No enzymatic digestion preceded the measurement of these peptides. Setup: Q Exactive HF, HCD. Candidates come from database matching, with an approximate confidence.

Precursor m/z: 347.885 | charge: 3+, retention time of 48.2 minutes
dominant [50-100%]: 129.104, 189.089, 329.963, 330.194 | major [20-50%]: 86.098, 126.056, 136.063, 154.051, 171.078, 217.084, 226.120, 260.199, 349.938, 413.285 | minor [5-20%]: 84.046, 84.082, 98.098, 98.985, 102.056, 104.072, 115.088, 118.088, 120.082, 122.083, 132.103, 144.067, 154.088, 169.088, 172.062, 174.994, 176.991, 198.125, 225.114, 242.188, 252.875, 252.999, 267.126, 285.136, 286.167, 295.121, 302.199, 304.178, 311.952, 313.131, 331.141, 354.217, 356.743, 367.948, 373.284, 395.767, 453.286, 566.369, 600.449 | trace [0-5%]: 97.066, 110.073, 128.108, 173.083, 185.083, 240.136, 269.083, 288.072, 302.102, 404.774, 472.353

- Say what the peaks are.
  84.046 (immonium E-H2O); 84.082 (immonium K-NH3); 86.098 (immonium L/I); 102.056 (immonium E); 132.103 (y1); 189.089 (a2); 217.084 (b2); 242.188 (y2-H2O); 260.199 (y2); 354.217 (internal PQK); 373.284 (y3); 404.774 (y7-NH3(2+)); 413.285 (y7(2+)); 453.286 (internal PQKV); 472.353 (y4); 566.369 (internal PQKVI); 600.449 (y5)

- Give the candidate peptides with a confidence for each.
  * SEPQKVIKL 0.99

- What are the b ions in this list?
  b2.

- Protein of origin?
  Rho guanine nucleotide exchange factor 10 (ARHGEF10, O15013), residues 1057 to 1065.

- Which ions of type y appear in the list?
  y1, y2, y3, y4, y5 and y7.